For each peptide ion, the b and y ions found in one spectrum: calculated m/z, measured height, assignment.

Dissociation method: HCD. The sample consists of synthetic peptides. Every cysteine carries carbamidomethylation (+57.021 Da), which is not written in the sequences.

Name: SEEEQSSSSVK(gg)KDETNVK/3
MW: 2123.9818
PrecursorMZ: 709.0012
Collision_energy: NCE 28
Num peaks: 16
147.113 4 y1
217.082 54 b2
346.124 21 b3
417.222 4 y7^2
475.167 14 b4
538.291 7 y8^2
590.314 5 y5
603.226 4 b5
674.857 12 y11^2
705.341 5 y6
718.373 28 y12^2
761.889 77 y13^2
825.918 49 y14^2
833.436 6 y7
890.440 61 y15^2
954.961 100 y16^2

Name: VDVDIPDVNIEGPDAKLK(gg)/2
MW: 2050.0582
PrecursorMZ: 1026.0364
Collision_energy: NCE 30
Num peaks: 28
215.103 34 b2
261.156 10 y1
314.171 13 b3
374.240 11 y2
429.198 91 b4
502.335 9 y3
542.282 15 b5
573.372 22 y4
639.335 2 b6
688.399 1 y5
754.362 2 b7
755.399 43 y13^2
785.452 14 y6
811.941 9 y14^2
842.473 46 y7
853.430 3 b8
869.455 1 y15^2
967.473 2 b9
971.516 29 y8
1080.557 2 b10
1084.600 13 y9
1198.643 23 y10
1209.600 1 b11
1297.711 10 y11
1412.738 5 y12
1509.791 100 y13
1622.875 2 y14
1737.902 3 y15

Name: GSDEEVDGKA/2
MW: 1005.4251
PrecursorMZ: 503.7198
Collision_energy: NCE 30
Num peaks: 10
145.061 55 b2
218.150 25 y2
260.088 33 b3
275.171 77 y3
389.130 17 b4
390.198 97 y4
489.267 100 y5
618.309 97 y6
747.352 58 y7
862.379 82 y8

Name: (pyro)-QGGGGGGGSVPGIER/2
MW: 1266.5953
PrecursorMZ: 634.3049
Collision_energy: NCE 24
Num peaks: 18
175.119 3 y1
283.104 3 b4
304.162 8 y2
340.125 10 b5
397.147 12 b6
454.168 13 b7
474.267 3 y4
493.257 1 y11^2
511.190 21 b8
550.278 1 y13^2
571.320 100 y5
598.222 6 b9
670.388 9 y6
697.290 1 b10
757.420 6 y7
814.442 9 y8
871.463 10 y9
928.485 6 y10

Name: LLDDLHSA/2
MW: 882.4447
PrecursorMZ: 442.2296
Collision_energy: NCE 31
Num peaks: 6
227.175 26 b2
314.146 84 y3
427.230 31 y4
542.257 17 y5
657.284 100 y6
770.368 58 y7

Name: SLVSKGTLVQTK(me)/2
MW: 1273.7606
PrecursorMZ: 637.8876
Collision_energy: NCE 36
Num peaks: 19
161.128 6 y1
201.123 68 b2
262.176 11 y2
300.192 12 b3
387.224 3 b4
390.235 18 y3
444.779 15 y8^2
488.295 19 y9^2
489.303 12 y4
537.830 15 y10^2
572.340 1 b6
594.372 2 y11^2
602.387 11 y5
703.435 12 y6
760.456 100 y7
786.472 1 b8
888.551 27 y8
975.583 70 y9
1074.652 18 y10

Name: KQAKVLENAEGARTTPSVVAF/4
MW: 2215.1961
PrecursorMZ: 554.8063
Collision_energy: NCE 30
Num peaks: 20
166.086 100 y1
237.123 47 y2
328.198 2 b3
336.192 2 y3
456.293 2 b4
491.788 3 b9^2
522.292 1 y5
533.293 7 b15^3
556.309 4 b10^2
565.644 1 b16^3
594.655 47 b17^3
619.345 2 y6
627.678 9 b18^3
660.701 1 b19^3
668.445 1 b6
797.488 2 b7
799.436 8 b15^2
891.479 48 b17^2
941.013 61 b18^2
990.547 5 b19^2

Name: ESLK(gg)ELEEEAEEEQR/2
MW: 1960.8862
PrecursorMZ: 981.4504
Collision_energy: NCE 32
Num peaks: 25
175.119 14 y1
217.082 9 b2
303.178 29 y2
330.166 4 b3
432.220 20 y3
561.263 30 y4
572.304 11 b4
690.305 24 y5
701.346 8 b5
761.342 49 y6
814.430 6 b6
816.871 14 y12^2
830.365 2 b13^2
873.413 5 y13^2
890.385 46 y7
943.473 5 b7
1019.428 75 y8
1072.516 3 b8
1148.470 92 y9
1201.558 2 b9
1261.554 100 y10
1272.595 1 b10
1390.597 95 y11
1632.735 11 y12
1745.819 2 y13